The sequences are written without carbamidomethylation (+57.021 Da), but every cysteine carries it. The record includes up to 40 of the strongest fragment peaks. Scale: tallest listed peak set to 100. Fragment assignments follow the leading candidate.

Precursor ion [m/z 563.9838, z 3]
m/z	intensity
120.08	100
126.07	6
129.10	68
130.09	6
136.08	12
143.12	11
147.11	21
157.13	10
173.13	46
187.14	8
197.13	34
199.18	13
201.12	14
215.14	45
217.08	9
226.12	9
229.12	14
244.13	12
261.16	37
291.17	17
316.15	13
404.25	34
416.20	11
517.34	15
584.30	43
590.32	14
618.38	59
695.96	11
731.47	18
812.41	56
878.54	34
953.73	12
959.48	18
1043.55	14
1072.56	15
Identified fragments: 147.11 [y1 +K], 291.17 [y3 +GS], 404.25 [y4 +L], 517.34 [y5 +L], 618.38 [y6 +T], 731.47 [y7 +L], 878.54 [y8 +F], 416.20 [b3 +VCR], 584.30 [b5 +PA], 812.41 [b7 +VE], 959.48 [b8 +F], 1072.56 [b9 +L], 129.10 [y1-H2O], 130.09 [y1-NH3], 187.14 [int(LT-CO)], 197.13 [int(LT-H2O)], 201.12 [int(VE-CO)], 215.14 [int(LT)], 229.12 [int(VE)], 120.08 [imm. F]
Peptide call: VCRPAVEFLTLLGSK (confidence 99%)
Modified residues: only the fixed ones; Elemental formula: C76H128N20O21S; Theoretical neutral mass: 1688.9284 Da; Precursor error: +0.7 ppm; Backbone bonds with an ion: 9 of 14; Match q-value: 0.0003; Measured neutral mass: 1688.930 Da; Residues the ladder does not order: V1-R3, P4-A5, V6-E7, G13-S14

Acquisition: In terms of species, the sample is from Musa AAB Group. Recorded for this sample: material: fruit pulp; extract: phenol extraction, ammonium acetate precipitation, tryptic digest. Enzyme: trypsin. The experiment used Q Exactive as its mass spectrometer.